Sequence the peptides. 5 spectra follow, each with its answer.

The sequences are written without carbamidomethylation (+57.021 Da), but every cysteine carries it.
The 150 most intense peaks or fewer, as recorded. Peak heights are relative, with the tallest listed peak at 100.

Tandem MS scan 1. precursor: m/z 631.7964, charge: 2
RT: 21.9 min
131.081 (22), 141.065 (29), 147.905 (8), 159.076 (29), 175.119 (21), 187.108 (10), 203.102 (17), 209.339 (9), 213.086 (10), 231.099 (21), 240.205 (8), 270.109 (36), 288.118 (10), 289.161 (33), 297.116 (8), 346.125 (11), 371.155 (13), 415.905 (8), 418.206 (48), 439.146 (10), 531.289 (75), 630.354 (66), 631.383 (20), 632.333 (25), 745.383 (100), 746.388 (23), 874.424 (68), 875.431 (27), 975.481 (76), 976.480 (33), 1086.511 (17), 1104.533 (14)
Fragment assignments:
a2 131.081
b2-H2O 141.065
b2 159.076
y1 175.119
int(TE-CO) 203.102
int(TE-H2O) 213.086
int(TE) 231.099
b3-H2O 270.109
b3 288.118
y2 289.161
int(TED) 346.125
b4-H2O 371.155
y3 418.206
y4 531.289
y6 745.383
y6 isotope 746.388
y7 874.424
y7 isotope 875.431
y8 975.481
y8 isotope 976.480
y9-H2O 1086.511
Putative IDs:
1) GTETEDVIENR (confidence 0.99)
Monoisotopic mass: 1261.5786 Da

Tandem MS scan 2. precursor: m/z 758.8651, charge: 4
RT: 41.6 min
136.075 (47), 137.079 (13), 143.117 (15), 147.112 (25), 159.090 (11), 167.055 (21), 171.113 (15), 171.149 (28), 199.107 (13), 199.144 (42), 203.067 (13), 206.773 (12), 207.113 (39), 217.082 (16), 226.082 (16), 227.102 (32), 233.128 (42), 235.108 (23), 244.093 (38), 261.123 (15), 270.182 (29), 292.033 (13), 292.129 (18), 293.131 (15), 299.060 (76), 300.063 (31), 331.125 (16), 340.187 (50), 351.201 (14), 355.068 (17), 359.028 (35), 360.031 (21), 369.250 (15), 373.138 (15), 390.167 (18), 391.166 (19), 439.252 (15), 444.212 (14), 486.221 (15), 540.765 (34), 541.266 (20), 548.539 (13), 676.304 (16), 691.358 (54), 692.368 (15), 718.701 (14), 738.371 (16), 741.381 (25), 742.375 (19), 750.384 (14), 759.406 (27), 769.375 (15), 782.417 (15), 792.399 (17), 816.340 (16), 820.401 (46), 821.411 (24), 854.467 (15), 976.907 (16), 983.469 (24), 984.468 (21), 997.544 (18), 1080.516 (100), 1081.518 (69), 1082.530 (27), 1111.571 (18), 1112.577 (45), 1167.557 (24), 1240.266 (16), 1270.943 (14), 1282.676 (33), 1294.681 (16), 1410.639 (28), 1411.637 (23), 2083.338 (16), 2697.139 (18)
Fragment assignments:
imm. Y 136.075
imm. Y isotope 137.079
y1 147.112
imm. W 159.090
a2 171.149
b2 199.144
b3 270.182
int(SDQ) 331.125
int(PEL) 340.187
b4 369.250
int(NEE) 373.138
int(PYE) 390.167
int(LSDQ) 444.212
int(NEEL) 486.221
y9++ 540.765
y9++ isotope 541.266
y6 691.358
b7 741.381
y7 820.401
y7 isotope 821.411
b8 854.467
y8 983.469
y8 isotope 984.468
y9 1080.516
y9 isotope 1081.518
y9 2nd isotope 1082.530
y10 1167.557
y12 1410.639
y12 isotope 1411.637
Putative IDs:
1) VVAVNEELSDQPELVNESPYEGAWMVK (confidence 0.90)
Monoisotopic mass: 3031.4485 Da

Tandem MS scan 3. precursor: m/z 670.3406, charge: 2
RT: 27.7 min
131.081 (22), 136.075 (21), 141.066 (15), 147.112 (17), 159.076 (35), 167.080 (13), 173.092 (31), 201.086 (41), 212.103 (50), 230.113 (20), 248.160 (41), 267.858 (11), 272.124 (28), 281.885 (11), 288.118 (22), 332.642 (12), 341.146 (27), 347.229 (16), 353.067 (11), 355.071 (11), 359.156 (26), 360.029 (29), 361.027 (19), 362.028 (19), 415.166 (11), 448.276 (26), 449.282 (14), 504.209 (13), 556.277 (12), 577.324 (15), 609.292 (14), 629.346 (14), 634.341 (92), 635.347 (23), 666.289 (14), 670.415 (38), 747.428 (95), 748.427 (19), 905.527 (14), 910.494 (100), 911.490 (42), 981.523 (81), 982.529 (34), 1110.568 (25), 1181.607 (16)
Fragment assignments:
a2 131.081
imm. Y 136.075
b2-H2O 141.066
y1 147.112
b2 159.076
int(AE-CO) 173.092
int(AE) 201.086
b3-H2O 212.103
b3 230.113
y2 248.160
int(AEA) 272.124
int(SAE) 288.118
b4-H2O 341.146
y3 347.229
b4 359.156
y4 448.276
y4 isotope 449.282
y5 577.324
y6 634.341
y6 isotope 635.347
y7 747.428
y7 isotope 748.427
y8 910.494
y8 isotope 911.490
y9 981.523
y9 isotope 982.529
y10 1110.568
y11 1181.607
Putative IDs:
1) ASAEAYLGETVTK (confidence 0.99)
Monoisotopic mass: 1338.6667 Da

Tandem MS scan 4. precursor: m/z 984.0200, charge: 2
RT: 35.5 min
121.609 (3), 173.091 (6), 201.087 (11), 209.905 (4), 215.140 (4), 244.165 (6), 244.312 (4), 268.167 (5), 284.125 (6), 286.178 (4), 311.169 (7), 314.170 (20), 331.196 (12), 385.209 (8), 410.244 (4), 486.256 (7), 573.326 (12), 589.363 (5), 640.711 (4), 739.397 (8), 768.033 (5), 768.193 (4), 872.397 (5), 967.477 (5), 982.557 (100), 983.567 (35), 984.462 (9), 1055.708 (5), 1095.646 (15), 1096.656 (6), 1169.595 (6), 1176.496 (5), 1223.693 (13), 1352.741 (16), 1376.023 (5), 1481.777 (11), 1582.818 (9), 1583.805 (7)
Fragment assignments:
a2 173.091
b2 201.087
y2 244.165
a3 286.178
int(PNV) 311.169
b3 314.170
y3 331.196
b4 385.209
b5 486.256
y5 573.326
b8 872.397
b9-H2O 967.477
y10 1095.646
y10 isotope 1096.656
y11 1223.693
y12 1352.741
y13 1481.777
y14 1582.818
Putative IDs:
1) AELATEEQIPNVVLESPK (confidence 0.99)
Monoisotopic mass: 1966.0259 Da

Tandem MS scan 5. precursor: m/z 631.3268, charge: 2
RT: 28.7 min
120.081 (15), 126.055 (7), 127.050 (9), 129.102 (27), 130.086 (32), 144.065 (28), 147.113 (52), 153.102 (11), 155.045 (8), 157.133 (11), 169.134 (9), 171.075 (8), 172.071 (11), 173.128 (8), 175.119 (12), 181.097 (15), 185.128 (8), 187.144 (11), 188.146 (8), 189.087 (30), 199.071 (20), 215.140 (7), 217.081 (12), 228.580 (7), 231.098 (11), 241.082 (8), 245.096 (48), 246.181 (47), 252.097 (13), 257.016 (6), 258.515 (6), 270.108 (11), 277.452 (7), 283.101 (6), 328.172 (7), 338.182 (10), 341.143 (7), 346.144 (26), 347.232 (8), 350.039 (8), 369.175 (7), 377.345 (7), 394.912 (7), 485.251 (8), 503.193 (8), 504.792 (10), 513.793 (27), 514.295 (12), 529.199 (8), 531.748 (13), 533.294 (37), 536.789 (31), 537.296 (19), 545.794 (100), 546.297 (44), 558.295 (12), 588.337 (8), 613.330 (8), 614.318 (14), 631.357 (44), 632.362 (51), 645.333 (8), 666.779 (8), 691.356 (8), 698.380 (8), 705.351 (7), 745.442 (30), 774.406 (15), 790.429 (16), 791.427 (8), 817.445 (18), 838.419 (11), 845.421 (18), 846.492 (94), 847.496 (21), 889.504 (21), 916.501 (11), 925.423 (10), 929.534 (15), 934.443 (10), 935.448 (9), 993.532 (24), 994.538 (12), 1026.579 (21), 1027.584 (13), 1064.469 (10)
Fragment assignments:
y1-H2O 129.102
y1-NH3 130.086
y1 147.113
b2-NH3 155.045
b2 172.071
y2 246.181
b3-NH3 252.097
int(PM(+15.99)T) 346.144
y10-CH4SO++ 513.793
y10-CH4SO++ isotope 514.295
y5 533.294
y10-H2O++ 536.789
y10-H2O++ isotope 537.296
y10++ 545.794
y10++ isotope 546.297
int(PM(+15.99)TLV) 558.295
y7 745.442
y8 846.492
y8 isotope 847.496
y9-CH4SO 929.534
y9 993.532
y9 isotope 994.538
y10-CH4SO 1026.579
y10-CH4SO isotope 1027.584
Putative IDs:
1) GNPM(+15.99)TLVGTEVK (confidence 0.99)
Monoisotopic mass: 1260.6384 Da

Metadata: The proteins had been digested by trypsin. Run on Q Exactive HF, fragmented with HCD.